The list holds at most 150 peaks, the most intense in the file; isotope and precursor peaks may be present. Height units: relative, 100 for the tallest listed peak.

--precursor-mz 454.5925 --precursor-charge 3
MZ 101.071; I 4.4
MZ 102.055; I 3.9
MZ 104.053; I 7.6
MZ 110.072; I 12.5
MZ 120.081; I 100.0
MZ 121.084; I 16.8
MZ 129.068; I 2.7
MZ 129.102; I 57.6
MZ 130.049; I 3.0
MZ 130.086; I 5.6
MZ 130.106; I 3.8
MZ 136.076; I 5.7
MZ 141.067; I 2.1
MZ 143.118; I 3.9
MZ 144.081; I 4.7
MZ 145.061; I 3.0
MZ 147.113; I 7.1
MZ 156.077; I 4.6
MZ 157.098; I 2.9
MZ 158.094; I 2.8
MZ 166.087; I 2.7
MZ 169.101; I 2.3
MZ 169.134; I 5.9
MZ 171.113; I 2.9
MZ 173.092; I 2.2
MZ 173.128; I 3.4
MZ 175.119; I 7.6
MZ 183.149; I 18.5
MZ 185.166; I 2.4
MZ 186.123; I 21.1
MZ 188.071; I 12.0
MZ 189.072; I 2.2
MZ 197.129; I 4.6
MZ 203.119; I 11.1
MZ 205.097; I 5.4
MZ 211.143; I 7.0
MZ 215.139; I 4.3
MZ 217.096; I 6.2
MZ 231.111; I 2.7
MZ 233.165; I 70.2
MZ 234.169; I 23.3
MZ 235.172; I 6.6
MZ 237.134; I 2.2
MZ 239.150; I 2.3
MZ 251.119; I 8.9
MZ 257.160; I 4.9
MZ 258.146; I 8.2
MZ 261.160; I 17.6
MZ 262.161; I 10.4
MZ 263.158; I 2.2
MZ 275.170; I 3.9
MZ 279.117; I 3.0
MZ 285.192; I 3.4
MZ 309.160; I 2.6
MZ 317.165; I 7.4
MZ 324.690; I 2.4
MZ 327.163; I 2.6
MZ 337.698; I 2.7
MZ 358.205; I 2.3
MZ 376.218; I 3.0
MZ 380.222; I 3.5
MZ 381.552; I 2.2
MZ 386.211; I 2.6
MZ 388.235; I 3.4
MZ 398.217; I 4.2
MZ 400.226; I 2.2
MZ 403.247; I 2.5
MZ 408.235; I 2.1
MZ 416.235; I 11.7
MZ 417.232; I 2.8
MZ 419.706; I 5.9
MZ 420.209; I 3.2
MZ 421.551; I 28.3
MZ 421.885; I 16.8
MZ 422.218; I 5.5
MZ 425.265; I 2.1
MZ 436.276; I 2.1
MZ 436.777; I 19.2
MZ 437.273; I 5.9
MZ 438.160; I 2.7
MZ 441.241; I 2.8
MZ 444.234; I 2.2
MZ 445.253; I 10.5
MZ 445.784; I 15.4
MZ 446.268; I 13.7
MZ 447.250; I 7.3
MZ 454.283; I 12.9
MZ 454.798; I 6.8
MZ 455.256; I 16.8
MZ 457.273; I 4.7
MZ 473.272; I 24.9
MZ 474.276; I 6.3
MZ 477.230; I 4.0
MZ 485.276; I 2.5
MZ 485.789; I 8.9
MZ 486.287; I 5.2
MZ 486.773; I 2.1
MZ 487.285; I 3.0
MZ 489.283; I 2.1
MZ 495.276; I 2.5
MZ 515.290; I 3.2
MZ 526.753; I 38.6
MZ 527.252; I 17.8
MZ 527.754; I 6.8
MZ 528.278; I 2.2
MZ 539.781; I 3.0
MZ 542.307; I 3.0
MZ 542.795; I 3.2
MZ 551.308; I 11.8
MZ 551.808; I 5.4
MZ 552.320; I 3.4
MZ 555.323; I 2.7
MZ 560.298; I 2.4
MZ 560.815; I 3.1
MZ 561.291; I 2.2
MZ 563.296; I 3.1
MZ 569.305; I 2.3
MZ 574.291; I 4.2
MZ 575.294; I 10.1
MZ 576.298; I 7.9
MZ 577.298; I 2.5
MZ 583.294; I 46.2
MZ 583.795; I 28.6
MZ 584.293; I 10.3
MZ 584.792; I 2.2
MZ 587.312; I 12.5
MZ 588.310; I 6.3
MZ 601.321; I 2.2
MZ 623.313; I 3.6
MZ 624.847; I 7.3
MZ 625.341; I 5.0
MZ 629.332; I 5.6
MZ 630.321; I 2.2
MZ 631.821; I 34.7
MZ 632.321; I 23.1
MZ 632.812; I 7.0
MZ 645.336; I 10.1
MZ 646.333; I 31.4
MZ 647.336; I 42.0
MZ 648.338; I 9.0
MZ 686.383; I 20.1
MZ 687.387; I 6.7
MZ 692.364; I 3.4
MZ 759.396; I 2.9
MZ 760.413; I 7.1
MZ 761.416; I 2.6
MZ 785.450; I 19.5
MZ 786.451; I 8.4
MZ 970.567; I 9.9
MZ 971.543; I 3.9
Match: LFMGKVVNPTQK
Chance of being right: 99%
Not ruled out: none in contention
Modifications: none
Theoretical neutral mass: 1360.7537 Da
Mass error: +1.5 ppm
Cleavages seen: 11 of 11
Organism: Homo sapiens
Order not shown by the fragments: none
Assigned peaks: {"147.113": "y1", "275.170": "y2", "376.218": "y3", "473.272": "y4", "587.312": "y5", "686.383": "y6", "785.450": "y7", "457.273": "y8++", "970.567": "y9", "485.789": "y9++", "551.308": "y10++", "624.847": "y11++", "261.160": "b2", "388.235": "b7++", "445.253": "b8++", "129.102": "y1-H2O", "130.086": "y1-NH3", "257.160": "y2-H2O", "258.146": "y2-NH3", "358.205": "y3-H2O", "569.305": "y5-H2O", "542.307": "y10-H2O++", "542.795": "y10-NH3++", "560.298": "b5-NH3", "233.165": "a2", "285.192": "internal GKV", "317.165": "internal MGK", "327.163": "internal PTQ", "416.235": "internal MGKV", "101.071": "imm(Q)", "104.053": "imm(M)", "120.081": "imm(F)", "121.084": "imm(F) isotope", "130.106": "y1-H2O isotope", "234.169": "a2 isotope", "235.172": "a2 2nd isotope", "474.276": "y4 isotope", "486.287": "y9++ isotope", "551.808": "y10++ isotope", "588.310": "y5 isotope", "687.387": "y6 isotope", "786.451": "y7 isotope"}

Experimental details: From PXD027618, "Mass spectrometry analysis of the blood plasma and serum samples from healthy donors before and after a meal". Origin (species): Homo sapiens. Healthy donors gave serum before a meal and 3, 5, 7 and 9 h after a meal to follow how microbiota-derived (non-human) peptides in the bloodstream change over time after food intake. Serum peptidomes were searched against a combined human and human-microbiota protein database. Sample conditions: material: blood serum; clinical group: healthy; extract: endogenous peptides (below 10 kDa ultrafiltrate, C18 desalted). Digestion protocol: none (no protease). Run on Q Exactive HF.